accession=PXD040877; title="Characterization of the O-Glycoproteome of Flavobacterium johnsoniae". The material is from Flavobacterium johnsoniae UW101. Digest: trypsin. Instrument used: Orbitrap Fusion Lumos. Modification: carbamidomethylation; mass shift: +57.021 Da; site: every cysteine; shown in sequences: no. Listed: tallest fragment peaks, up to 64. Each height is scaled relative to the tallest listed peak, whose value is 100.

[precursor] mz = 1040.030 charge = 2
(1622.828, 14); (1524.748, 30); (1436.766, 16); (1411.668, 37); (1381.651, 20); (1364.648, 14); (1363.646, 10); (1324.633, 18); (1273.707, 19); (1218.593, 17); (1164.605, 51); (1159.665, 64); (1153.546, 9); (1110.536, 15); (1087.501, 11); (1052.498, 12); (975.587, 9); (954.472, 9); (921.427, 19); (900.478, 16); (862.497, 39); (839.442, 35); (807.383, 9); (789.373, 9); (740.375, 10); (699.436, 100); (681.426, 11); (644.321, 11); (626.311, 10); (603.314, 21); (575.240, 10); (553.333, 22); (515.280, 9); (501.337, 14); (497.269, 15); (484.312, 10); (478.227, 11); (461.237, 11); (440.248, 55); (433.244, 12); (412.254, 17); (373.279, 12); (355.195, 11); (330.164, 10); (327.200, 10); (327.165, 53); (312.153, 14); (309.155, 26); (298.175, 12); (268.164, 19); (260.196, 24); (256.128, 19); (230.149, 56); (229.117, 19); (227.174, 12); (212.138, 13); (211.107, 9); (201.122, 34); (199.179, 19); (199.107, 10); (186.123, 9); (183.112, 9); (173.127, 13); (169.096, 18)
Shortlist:
1. SISPAVLSCPLDVHSGNVAR (90%)
Cleavages seen: 9 of 19; Taxon: Flavobacterium johnsoniae; Precursor neutral mass: 2078.045 Da
Peak assignments:
(1622.828, 14) <?>; (1524.748, 30) <y14>; (1436.766, 16) <?>; (1411.668, 37) <y13>; (1381.651, 20) <?>; (1364.648, 14) <?>; (1363.646, 10) <?>; (1324.633, 18) <y12>; (1273.707, 19) <?>; (1218.593, 17) <?>; (1164.605, 51) <y11>; (1159.665, 64) <?>; (1153.546, 9) <?>; (1110.536, 15) <?>; (1087.501, 11) <?>; (1052.498, 12) <?>; (975.587, 9) <?>; (954.472, 9) <y9>; (921.427, 19) <?>; (900.478, 16) <?>; (862.497, 39) <?>; (839.442, 35) <y8>; (807.383, 9) <?>; (789.373, 9) <?>; (740.375, 10) <y7>; (699.436, 100) <?>; (681.426, 11) <?>; (644.321, 11) <?>; (626.311, 10) <?>; (603.314, 21) <y6>; (575.240, 10) <?>; (553.333, 22) <?>; (515.280, 9) <?>; (501.337, 14) <?>; (497.269, 15) <?>; (484.312, 10) <?>; (478.227, 11) <?>; (461.237, 11) <?>; (440.248, 55) <?>; (433.244, 12) <?>; (412.254, 17) <?>; (373.279, 12) <?>; (355.195, 11) <internal SPAV>; (330.164, 10) <?>; (327.200, 10) <?>; (327.165, 53) <?>; (312.153, 14) <?>; (309.155, 26) <?>; (298.175, 12) <internal ISP>; (268.164, 19) <internal PAV>; (260.196, 24) <?>; (256.128, 19) <internal SPA>; (230.149, 56) <?>; (229.117, 19) <?>; (227.174, 12) <?>; (212.138, 13) <?>; (211.107, 9) <?>; (201.122, 34) <b2>; (199.179, 19) <?>; (199.107, 10) <?>; (186.123, 9) <?>; (183.112, 9) <b2-H2O>; (173.127, 13) <a2>; (169.096, 18) <?>